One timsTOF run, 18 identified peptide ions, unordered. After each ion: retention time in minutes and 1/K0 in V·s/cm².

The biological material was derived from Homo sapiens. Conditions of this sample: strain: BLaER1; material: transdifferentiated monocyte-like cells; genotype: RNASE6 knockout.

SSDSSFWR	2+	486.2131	28.4	0.771
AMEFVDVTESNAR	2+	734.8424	50.0	0.986
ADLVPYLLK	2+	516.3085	71.6	0.831
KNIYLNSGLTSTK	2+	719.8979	25.0	1.009
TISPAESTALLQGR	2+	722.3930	51.4	0.988
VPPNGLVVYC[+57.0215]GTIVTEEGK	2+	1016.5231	67.4	1.163
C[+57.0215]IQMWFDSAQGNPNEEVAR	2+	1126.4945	69.8	1.201
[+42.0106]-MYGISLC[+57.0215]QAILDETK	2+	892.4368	89.1	1.109
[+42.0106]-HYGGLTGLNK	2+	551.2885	33.5	0.871
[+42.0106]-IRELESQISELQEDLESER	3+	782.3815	89.4	0.908
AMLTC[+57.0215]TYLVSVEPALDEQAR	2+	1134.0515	79.1	1.238
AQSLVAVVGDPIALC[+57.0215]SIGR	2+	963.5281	83.8	1.157
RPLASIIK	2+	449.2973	19.8	0.788
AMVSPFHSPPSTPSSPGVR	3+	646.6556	42.9	0.845
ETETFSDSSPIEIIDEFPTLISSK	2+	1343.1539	94.2	1.385
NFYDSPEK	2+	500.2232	18.2	0.829
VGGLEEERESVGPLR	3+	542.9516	35.2	0.782
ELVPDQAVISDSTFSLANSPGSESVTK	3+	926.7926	78.7	1.004